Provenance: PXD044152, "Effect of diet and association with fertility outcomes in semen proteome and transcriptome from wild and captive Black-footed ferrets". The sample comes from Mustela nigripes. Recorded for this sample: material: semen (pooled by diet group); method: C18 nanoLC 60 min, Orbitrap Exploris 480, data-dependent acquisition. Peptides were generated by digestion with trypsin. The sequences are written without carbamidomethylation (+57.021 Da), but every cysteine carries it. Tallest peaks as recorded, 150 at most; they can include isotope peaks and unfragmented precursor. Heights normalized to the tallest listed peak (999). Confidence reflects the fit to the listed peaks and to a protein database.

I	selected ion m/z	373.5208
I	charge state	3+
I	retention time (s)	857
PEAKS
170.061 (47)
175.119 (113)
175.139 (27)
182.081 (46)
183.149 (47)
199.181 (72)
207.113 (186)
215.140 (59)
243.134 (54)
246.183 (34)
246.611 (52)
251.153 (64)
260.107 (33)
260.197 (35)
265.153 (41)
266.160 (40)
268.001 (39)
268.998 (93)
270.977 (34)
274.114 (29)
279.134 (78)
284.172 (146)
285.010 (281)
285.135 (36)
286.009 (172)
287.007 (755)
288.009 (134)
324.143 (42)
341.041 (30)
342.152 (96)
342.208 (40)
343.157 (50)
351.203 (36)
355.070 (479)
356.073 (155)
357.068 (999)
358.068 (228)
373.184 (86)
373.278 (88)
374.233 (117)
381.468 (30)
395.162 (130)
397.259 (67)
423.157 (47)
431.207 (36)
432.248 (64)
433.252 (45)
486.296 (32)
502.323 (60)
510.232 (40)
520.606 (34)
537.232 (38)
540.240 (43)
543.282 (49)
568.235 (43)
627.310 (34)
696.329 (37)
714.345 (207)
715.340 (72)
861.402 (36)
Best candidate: LGSFSDDLHK
Certainty: 0.90
PTMs: none
Formula: C49H75N13O17
Calculated mass: 1117.5404 Da
Precursor mass error: +0.2 ppm
Backbone bonds with an ion: 5 of 9
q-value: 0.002
Fragment assignments: 284.172 y(2) +HK; 397.259 y(3) +L; 627.310 y(5) +DD; 714.345 y(6) +S; 861.402 y(7) +F; 431.207 y(7)^2; 266.160 y(2)-H2O; 696.329 y(6)-H2O